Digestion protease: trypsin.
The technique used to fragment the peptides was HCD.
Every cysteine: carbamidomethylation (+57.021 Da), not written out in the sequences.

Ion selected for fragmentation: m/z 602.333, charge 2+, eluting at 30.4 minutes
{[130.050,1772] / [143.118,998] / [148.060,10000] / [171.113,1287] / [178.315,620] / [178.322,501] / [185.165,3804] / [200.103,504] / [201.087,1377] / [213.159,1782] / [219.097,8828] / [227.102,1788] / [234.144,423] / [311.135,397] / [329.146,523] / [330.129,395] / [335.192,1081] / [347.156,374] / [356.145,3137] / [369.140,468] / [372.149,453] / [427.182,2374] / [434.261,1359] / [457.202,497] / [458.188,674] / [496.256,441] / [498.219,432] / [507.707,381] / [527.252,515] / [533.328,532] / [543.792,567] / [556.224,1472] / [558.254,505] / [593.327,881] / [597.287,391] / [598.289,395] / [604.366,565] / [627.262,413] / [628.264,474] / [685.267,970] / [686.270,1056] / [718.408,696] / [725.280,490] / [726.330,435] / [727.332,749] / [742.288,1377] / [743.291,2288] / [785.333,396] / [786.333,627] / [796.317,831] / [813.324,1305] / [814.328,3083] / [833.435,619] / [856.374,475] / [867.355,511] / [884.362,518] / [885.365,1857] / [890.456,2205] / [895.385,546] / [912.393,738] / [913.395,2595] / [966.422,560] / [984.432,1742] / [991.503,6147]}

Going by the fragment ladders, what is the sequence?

The 2+ precursor at m/z 602.333 corresponds to a neutral mass of 1202.651 Da.

y series, read from the C-terminus, beginning at water plus a proton (19.018):
y2 234.144: +215.126 = maybe K + S; order not shown
y3 335.192: +101.048 = T
y4 434.261: +99.069 = V
y5 533.328: +99.067 = V
y6 604.366: +71.038 = A
y7 718.408: +114.042 = N
y8 833.435: +115.027 = D
y9 890.456: +57.021 = G
y10 991.503: +101.047 = T
Last y ion to whole peptide (MH+): 212.16 = maybe L/I + V; order not shown

That gives {212.16}TGDNAVVT{215.126}; these steps do not settle the rest.

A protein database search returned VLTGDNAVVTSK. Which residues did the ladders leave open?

Gap 212.16 -> VL (212.152)
Gap 215.126 -> SK (215.127)
The peptide's calculated mass is 1202.651 Da.

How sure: near certain, 99%
Fragment annotation: 234.144 y2 +SK, 335.192 y3 +T, 434.261 y4 +V, 533.328 y5 +V, 604.366 y6 +A, 718.408 y7 +N, 833.435 y8 +D, 890.456 y9 +G, 991.503 y10 +T, 496.256 y10^2+, 213.159 b2 +VL, 543.792 y11-H2O^2+, 185.165 a2, 593.327 p-H2O^2+